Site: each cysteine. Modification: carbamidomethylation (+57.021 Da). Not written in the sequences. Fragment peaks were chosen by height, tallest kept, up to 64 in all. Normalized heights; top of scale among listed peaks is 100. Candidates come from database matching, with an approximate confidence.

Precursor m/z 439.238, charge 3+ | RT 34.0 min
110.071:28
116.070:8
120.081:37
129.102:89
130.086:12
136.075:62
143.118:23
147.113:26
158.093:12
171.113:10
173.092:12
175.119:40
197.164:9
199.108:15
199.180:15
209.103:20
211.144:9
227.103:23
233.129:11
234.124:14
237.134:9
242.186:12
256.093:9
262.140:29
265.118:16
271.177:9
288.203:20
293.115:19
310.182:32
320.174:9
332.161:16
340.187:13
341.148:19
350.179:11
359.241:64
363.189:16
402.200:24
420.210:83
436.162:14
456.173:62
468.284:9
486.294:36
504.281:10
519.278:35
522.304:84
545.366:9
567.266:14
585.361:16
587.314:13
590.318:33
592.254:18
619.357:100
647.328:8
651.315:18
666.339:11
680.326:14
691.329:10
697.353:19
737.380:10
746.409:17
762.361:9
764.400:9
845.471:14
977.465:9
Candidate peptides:
  KIPENDPYALR, probability 99%
Mods: none | Molecular formula: C59H94N16O18 | Calculated mass: 1314.6932 Da | Bond coverage: 8 of 10 | Precursor neutral mass: 1314.692 Da
Matched peaks:
110.071:28 = ?
116.070:8 = ?
120.081:37 = ?
129.102:89 = ?
130.086:12 = ?
136.075:62 = Y immonium
143.118:23 = ?
147.113:26 = ?
158.093:12 = y1-NH3
171.113:10 = ?
173.092:12 = ?
175.119:40 = y1
197.164:9 = ?
199.108:15 = ?
199.180:15 = ?
209.103:20 = ?
211.144:9 = ?
227.103:23 = ?
233.129:11 = ?
234.124:14 = ?
237.134:9 = ?
242.186:12 = b2
256.093:9 = ?
262.140:29 = ?
265.118:16 = ?
271.177:9 = y2-NH3
288.203:20 = y2
293.115:19 = ?
310.182:32 = y5^2
320.174:9 = ?
332.161:16 = internal PYA
340.187:13 = internal IPE
341.148:19 = internal PEN
350.179:11 = ?
359.241:64 = y3
363.189:16 = ?
402.200:24 = ?
420.210:83 = ?
436.162:14 = ?
456.173:62 = internal PEND
468.284:9 = b4
486.294:36 = ?
504.281:10 = ?
519.278:35 = ?
522.304:84 = y4
545.366:9 = ?
567.266:14 = ?
585.361:16 = ?
587.314:13 = ?
590.318:33 = ?
592.254:18 = ?
619.357:100 = y5
647.328:8 = ?
651.315:18 = ?
666.339:11 = ?
680.326:14 = b6-NH3
691.329:10 = ?
697.353:19 = b6
737.380:10 = ?
746.409:17 = ?
762.361:9 = ?
764.400:9 = ?
845.471:14 = ?
977.465:9 = y8

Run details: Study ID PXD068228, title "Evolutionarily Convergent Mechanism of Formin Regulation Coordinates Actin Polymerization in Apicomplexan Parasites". The sample was prepared from Toxoplasma gondii ME49. Sample conditions: strain: ME49; extract: in-gel tryptic digest. The proteins underwent trypsin digestion. Instrument for these spectra: Orbitrap Eclipse.